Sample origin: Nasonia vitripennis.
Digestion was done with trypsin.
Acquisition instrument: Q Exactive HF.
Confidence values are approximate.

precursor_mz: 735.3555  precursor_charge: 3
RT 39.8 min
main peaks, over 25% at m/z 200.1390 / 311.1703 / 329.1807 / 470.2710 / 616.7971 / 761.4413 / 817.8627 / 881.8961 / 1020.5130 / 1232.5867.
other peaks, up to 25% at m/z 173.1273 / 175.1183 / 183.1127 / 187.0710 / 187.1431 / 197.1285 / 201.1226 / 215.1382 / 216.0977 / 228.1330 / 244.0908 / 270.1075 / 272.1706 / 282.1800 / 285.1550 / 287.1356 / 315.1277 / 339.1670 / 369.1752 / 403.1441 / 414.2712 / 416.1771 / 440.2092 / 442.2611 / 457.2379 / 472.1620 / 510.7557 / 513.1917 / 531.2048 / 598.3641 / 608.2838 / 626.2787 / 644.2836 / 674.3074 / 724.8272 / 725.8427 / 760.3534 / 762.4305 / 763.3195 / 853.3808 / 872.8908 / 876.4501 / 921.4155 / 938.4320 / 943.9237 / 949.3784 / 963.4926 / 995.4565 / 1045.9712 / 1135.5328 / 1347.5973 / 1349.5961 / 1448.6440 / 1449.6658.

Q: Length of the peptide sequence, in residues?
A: Residue count: 21.

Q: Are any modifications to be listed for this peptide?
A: None to report.

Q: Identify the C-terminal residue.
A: Residue: arginine (R).

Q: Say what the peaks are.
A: {"y1 +R": 175.1183, "y2 +P": 272.1706, "y4 +PT": 470.2710, "y5 +K": 598.3641, "y7 +DY": 876.4501, "y8 +S": 963.4926, "y9 +G": 1020.5130, "y9++": 510.7557, "y10 +D": 1135.5328, "y11 +P": 1232.5867, "y11++": 616.7971, "y12 +D": 1347.5973, "y12++": 674.3074, "y13 +T": 1448.6440, "y13++": 724.8272, "y14++ +A": 760.3534, "y15++ +D": 817.8627, "y16++ +A": 853.3808, "y17++ +G": 881.8961, "y18++ +L": 938.4320, "y19++ +N": 995.4565, "y20++ +T": 1045.9712, "b2 +IT": 215.1382, "b3 +N": 329.1807, "b4 +L": 442.2611, "y11-NH3++": 608.2838, "y17-H2O++": 872.8908, "b2-H2O": 197.1285, "b3-H2O": 311.1703, "a2": 187.1431, "a4": 414.2712, "int. AD": 187.0710, "int. NL-CO": 200.1390, "int. TN": 216.0977, "int. NL": 228.1330, "int. GAD": 244.0908, "int. PDG": 270.1075, "int. NLG": 285.1550, "int. GADA": 315.1277, "int. DATD": 403.1441, "int. PDGSD": 472.1620}

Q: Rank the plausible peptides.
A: ITNLGADATDPDGSDYKPTPR
Probability correct: 0.99